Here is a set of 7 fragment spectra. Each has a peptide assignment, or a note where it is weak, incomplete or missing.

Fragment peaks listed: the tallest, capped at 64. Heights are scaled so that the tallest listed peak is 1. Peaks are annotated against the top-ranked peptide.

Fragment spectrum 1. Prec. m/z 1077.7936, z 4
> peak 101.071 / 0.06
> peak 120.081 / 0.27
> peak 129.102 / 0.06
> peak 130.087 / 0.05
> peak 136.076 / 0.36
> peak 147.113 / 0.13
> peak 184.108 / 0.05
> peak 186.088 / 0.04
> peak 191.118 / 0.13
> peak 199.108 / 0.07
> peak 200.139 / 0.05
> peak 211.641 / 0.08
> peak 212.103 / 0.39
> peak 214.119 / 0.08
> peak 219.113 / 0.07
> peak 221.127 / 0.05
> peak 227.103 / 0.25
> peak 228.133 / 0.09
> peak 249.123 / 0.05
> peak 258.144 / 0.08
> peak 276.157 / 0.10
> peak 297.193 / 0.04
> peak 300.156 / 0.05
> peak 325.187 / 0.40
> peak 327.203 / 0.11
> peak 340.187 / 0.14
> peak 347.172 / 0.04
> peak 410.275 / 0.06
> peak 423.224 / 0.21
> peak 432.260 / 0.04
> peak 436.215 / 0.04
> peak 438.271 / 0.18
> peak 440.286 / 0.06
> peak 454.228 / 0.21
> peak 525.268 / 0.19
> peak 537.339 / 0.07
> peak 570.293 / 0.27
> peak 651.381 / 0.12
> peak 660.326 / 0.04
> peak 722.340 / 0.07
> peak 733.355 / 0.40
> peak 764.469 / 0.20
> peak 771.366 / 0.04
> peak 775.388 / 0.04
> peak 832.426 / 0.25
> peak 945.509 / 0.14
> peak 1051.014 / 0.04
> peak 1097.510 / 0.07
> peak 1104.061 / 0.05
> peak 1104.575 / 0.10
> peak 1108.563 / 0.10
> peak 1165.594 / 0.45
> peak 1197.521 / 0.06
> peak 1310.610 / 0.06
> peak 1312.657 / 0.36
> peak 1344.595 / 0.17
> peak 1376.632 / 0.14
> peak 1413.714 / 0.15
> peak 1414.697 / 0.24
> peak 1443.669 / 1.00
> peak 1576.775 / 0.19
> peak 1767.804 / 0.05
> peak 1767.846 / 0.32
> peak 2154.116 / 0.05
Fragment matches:
b14: 1443.669
y9: 1165.594
internal PNL: 325.187
y5: 733.355
internal PN: 212.103
Imm-Y: 136.076
y10: 1312.657
b17: 1767.846
Imm-F: 120.081
y4: 570.293
y6: 832.426
internal PE: 227.103
y3: 423.224
internal NIPE: 454.228
y12: 1576.775
internal PELNA: 525.268
internal PNLI: 438.271
b13: 1344.595
y11: 1413.714
y7: 945.509
internal IPE: 340.187
a2: 191.118
y1: 147.113
internal PNLIVN: 651.381
internal IVN: 327.203
y8: 1108.563
y2: 276.157
internal NL: 228.133
internal NV: 214.119
y2-18: 258.144
internal PE-28: 199.108
b14^2: 722.340
internal PNLIV: 537.339
b2: 219.113
Imm-Q: 101.071
internal NLIV: 440.286
y1-18: 129.102
b21^2: 1104.061
internal TF-28: 221.127
internal TF: 249.123
y1-17: 130.087
internal NL-28: 200.139
internal PN-28: 184.108
internal QG: 186.088
y17^2: 1051.014
b3: 347.172
Leading candidate: AFQGTMLAHTDGNVPNLIVNIPELNAYTFGYLVYFFEK selected as M+1
Chance of being right: 90%
PTMs: none
Protein: Glucose-6-phosphate isomerase (pgi, P80860)

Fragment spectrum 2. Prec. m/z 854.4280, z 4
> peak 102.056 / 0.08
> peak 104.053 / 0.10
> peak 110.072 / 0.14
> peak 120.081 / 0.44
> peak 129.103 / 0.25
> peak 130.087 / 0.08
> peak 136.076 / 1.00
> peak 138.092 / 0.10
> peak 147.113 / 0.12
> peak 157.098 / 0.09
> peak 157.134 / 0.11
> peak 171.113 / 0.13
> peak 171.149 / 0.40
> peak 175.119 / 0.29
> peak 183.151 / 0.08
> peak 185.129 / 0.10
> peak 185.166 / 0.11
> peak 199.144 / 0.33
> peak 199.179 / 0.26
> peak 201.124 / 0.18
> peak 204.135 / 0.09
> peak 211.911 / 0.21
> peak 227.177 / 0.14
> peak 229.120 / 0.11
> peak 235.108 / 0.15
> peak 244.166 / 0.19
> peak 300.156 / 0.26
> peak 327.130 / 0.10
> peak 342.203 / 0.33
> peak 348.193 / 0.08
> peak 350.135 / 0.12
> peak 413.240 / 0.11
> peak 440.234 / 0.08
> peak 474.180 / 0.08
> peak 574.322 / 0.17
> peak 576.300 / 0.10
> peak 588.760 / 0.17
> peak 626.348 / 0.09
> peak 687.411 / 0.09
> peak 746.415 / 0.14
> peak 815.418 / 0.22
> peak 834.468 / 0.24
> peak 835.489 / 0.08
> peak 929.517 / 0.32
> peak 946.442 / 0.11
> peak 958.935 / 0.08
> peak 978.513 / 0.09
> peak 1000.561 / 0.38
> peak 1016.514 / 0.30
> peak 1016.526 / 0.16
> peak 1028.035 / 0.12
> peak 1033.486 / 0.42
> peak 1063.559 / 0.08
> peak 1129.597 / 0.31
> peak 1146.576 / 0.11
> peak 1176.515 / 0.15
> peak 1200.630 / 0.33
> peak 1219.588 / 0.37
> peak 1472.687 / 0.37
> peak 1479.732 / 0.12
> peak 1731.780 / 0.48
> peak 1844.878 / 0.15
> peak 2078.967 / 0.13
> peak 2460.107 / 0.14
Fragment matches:
Imm-Y: 136.076
y1-18: 129.103
y7-18: 815.418
y2: 244.166
b10^2: 588.760
b10: 1176.515
Imm-H: 110.072
y18^2: 1028.035
y1: 147.113
y17^2: 978.513
a1: 102.056
y1-17: 130.087
y19^2: 1063.559
Leading candidate: EDERSPLGYELAVTDIE(me)VIHEATDYPITPK
Chance of being right: 10%
Not ruled out: EDERSPLGYELAVTDIEVIHE(me)ATDYPITPK [10%]; EDERSPLGYELAVTD(me)IEVIHEATDYPITPK [5%]; EDERSPLGYELAVTDIEVIHEATD(me)YPITPK [5%]
The fragments leave the site open.

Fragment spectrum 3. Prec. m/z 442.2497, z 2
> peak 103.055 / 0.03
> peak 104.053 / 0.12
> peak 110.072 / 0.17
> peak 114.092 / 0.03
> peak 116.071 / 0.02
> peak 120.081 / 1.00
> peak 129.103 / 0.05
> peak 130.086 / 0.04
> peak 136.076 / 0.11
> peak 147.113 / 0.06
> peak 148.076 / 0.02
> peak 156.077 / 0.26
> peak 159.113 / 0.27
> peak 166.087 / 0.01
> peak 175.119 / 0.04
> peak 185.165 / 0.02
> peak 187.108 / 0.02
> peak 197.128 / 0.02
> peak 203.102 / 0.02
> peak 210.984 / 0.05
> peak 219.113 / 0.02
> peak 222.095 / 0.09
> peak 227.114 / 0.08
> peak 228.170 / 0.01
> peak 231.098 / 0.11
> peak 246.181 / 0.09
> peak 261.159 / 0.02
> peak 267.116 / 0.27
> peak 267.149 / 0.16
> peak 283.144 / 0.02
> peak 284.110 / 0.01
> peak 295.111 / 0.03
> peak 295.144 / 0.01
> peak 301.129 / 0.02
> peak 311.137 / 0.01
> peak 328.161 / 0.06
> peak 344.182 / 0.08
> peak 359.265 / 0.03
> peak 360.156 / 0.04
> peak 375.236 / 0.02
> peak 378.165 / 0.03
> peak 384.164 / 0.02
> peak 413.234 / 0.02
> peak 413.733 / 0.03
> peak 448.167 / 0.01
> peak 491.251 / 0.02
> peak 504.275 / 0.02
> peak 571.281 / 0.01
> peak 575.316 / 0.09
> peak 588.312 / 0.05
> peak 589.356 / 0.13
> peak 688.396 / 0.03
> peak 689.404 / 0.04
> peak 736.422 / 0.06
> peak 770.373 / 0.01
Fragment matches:
Imm-F: 120.081
a2: 267.149
y5: 589.356
y2: 246.181
internal SE(me)I: 344.182
y1: 147.113
y6: 736.422
y1-18: 129.103
internal FSE(me)-18: 360.156
y1-17: 130.086
internal FSE(me): 378.165
y3: 359.265
internal FSE(me)I: 491.251
y2-18: 228.170
b2: 295.144
Leading candidate: FFSE(me)IVK
Chance of being right: 75%

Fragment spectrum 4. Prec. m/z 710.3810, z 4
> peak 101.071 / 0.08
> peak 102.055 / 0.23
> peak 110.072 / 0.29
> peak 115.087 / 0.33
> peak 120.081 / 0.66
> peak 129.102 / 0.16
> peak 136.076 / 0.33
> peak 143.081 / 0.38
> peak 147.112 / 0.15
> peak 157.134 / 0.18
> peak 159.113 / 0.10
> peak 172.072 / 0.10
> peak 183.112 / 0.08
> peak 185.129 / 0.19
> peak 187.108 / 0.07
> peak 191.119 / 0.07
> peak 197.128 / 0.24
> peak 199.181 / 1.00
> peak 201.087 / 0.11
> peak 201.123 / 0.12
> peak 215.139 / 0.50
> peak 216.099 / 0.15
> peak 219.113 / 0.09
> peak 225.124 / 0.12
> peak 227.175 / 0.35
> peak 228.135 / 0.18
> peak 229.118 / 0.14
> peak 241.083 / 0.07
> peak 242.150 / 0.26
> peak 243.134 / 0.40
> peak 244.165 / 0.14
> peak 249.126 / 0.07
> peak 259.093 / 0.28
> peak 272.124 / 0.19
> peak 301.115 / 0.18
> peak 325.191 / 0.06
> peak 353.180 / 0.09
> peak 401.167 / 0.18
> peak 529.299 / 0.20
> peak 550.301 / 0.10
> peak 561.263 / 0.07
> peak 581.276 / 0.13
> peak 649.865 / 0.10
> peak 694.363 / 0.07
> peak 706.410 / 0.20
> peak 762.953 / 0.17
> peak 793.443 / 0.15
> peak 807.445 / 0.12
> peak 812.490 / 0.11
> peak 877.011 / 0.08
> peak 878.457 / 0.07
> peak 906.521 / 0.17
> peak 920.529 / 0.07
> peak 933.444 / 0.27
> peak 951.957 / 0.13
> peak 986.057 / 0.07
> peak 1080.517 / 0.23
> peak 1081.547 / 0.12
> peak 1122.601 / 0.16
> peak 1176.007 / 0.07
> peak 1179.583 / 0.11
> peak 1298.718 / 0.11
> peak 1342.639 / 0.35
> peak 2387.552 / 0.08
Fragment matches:
b2: 143.081
a2: 115.087
Imm-H: 110.072
Imm-E: 102.055
y12^2: 706.410
y9^2: 529.299
b3: 272.124
b4: 401.167
y13^2: 762.953
y1-18: 129.102
y1: 147.112
y5: 581.276
y7: 807.445
y11: 1298.718
y14^2: 812.490
y11^2: 649.865
Imm-Q: 101.071
y15^2: 877.011
y2-17: 187.108
y6: 694.363
y8: 920.529
Leading candidate: AAEELQIDSEEVLILQHLILSH(ox)HGK
Chance of being right: 35%
Not ruled out: AAEELQIDSEEVLILQHLILSHH(ox)GK [35%]
The fragments leave the site open.

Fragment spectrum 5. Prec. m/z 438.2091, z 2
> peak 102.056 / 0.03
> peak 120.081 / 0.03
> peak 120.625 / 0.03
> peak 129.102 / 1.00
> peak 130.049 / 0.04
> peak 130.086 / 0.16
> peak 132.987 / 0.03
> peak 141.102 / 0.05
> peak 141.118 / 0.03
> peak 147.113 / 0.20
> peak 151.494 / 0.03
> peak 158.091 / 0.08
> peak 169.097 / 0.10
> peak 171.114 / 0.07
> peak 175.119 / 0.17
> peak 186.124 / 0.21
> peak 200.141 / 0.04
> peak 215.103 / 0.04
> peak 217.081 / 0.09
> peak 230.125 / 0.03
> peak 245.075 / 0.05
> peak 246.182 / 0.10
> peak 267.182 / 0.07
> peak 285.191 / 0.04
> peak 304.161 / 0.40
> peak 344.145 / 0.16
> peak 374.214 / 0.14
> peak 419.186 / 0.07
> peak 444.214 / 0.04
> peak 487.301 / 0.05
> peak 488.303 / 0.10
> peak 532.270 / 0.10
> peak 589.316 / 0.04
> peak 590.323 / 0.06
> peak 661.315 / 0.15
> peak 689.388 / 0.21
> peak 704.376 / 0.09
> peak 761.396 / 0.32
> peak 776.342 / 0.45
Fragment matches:
y6: 776.342
y2: 304.161
y1: 175.119
b3: 344.145
y5: 661.315
y4: 532.270
y1-17: 158.091
y3: 419.186
b2: 215.103
Imm-E: 102.056
Leading candidate: VN(deam)ELDER
Chance of being right: 99%
PTMs: deamidation on N2
Precursor error: +0.5 ppm
Protein: Septum site-determining protein DivIVA (divIVA, P71021)

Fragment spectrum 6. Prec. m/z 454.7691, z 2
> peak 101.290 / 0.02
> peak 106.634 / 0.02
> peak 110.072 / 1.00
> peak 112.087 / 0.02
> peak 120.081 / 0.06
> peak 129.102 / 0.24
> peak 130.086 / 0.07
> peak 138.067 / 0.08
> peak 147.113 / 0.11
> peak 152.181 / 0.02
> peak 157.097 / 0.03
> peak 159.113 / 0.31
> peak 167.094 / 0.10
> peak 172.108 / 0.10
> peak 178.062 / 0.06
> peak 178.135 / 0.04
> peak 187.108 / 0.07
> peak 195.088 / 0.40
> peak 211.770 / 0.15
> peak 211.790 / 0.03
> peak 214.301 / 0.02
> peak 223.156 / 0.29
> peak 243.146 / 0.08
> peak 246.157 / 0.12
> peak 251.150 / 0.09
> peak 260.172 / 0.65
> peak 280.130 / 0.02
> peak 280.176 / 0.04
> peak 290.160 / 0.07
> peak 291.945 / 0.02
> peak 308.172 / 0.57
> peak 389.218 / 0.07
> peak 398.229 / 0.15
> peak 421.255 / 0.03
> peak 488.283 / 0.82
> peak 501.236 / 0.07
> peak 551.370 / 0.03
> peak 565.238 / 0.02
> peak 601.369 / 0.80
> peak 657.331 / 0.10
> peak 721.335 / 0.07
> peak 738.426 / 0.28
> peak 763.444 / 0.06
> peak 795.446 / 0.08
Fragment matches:
Imm-H: 110.072
y4: 488.283
y5: 601.369
y2: 260.172
b3: 308.172
internal GH: 195.088
internal HI-28: 223.156
y6: 738.426
y7^2: 398.229
y1-17: 172.108
internal GH-28: 167.094
internal HI: 251.150
y7: 795.446
y2-17: 243.146
y3: 389.218
b3-18: 290.160
a3: 280.176
b4: 421.255
Leading candidate: IGHIVEAR(me)
Chance of being right: 75%
Not ruled out: IGHIVE(me)AR [10%]
The fragments leave the site open.
Protein: Pyridoxal 5'-phosphate synthase subunit PdxS (pdxS, P37527)

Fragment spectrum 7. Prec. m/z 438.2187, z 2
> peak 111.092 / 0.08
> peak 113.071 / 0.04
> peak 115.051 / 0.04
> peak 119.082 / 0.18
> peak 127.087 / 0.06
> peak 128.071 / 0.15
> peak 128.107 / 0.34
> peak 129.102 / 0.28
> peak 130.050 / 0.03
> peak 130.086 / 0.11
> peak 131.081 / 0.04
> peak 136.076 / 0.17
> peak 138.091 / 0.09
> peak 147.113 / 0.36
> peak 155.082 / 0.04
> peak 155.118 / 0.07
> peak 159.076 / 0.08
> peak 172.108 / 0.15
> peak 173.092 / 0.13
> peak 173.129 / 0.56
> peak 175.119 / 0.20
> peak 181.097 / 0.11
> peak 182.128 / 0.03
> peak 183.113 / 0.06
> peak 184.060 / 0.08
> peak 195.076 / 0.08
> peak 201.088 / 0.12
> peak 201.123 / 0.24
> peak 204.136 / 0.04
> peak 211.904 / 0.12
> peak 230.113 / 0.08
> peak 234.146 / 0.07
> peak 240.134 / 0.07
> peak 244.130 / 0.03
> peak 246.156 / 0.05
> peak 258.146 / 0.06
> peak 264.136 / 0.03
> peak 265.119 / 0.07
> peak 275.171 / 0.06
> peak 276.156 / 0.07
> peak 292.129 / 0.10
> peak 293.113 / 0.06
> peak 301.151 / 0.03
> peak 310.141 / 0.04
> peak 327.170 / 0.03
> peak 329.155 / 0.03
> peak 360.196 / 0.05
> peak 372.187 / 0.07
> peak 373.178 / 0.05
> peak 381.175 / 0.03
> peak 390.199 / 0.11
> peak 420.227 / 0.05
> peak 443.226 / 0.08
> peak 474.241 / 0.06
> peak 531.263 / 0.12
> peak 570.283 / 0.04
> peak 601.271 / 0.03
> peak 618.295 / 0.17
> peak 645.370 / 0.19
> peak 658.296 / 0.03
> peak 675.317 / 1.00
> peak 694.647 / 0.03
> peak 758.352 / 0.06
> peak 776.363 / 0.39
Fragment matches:
y7: 675.317
a2: 173.129
y8: 776.363
b2: 201.123
y6: 618.295
y1-17: 172.108
y5: 531.263
internal TG: 159.076
b3-18: 240.134
b3: 258.146
b2-18: 183.113
y4: 474.241
y8-18: 758.352
y2: 246.156
y3: 360.196
internal TG-28: 131.081
y7-17: 658.296
y7-18^2: 329.155
y6-17: 601.271
b4-18: 327.170
Leading candidate: VTGSGNNGR(me)
Chance of being right: 65%

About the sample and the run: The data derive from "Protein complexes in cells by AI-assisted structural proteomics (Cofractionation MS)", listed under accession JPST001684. Species: Bacillus subtilis subsp. subtilis str. 168. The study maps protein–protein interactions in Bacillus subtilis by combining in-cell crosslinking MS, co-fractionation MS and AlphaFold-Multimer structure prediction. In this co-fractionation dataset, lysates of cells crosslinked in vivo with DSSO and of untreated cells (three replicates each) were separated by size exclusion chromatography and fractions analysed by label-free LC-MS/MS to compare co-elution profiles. The peptides result from digestion with trypsin. Data acquired on Q Exactive.